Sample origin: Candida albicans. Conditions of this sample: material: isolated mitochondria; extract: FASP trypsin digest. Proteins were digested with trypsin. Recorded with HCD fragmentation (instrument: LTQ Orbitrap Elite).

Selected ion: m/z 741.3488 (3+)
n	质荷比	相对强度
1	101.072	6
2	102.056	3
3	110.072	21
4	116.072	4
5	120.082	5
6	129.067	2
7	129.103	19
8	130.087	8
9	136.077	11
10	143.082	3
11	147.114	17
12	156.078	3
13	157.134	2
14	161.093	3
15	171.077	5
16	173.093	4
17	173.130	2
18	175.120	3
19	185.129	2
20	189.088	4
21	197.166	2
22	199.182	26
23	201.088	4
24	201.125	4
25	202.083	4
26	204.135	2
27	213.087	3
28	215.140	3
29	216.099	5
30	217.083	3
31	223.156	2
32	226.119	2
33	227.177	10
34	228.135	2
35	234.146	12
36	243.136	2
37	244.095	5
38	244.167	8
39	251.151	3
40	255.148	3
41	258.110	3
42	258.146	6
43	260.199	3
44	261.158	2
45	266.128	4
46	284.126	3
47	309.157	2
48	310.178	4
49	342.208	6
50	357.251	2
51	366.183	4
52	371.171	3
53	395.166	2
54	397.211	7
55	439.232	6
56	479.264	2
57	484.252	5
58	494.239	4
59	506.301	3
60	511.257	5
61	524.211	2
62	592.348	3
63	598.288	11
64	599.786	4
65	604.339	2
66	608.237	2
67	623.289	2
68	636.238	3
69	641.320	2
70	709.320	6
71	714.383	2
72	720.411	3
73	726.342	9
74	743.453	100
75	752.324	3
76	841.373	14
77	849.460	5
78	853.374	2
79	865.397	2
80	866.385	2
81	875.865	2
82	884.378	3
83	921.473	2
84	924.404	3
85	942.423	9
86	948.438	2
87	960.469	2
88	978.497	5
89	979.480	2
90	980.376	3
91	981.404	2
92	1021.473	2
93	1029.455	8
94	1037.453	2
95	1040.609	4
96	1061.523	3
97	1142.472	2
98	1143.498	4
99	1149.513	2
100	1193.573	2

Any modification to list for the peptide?
No modifications to list.

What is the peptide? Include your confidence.
* ILDIHQEETNSTDQSNYSK	99%

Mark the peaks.
immonium Q	101.07
immonium E	102.06
immonium H	110.07
y1-H2O	129.10
y1-NH3	130.09
immonium Y	136.08
y1	147.11
a2	199.18
b2	227.18
y2	234.15
b3	342.21
internal DIH	366.18
y3	397.21
internal LDIH	479.26
internal DIHQ	494.24
y4	511.26
internal HQEE	524.21
b5	592.35
y5	598.29
y6-NH3	709.32
b6	720.41
y6	726.34
y7	841.37
b7	849.46
y15-NH3++	875.87
y15++	884.38
y8-H2O	924.40
y8	942.42
b8	978.50
y9	1029.46
b9-H2O	1061.52
y10	1143.50
b10	1193.57

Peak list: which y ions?
y1, y2, y3, y4, y5, y6, y7, y8, y9, y10 and y15.

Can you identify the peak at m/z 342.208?
mz=342.208; ion=b3; description=the first 3 residues (ILD), charge 1+

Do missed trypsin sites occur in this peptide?
Missed sites: 0.

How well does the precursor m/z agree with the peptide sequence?
m/z calculated: 741.3451. Resulting error: +5.0 ppm.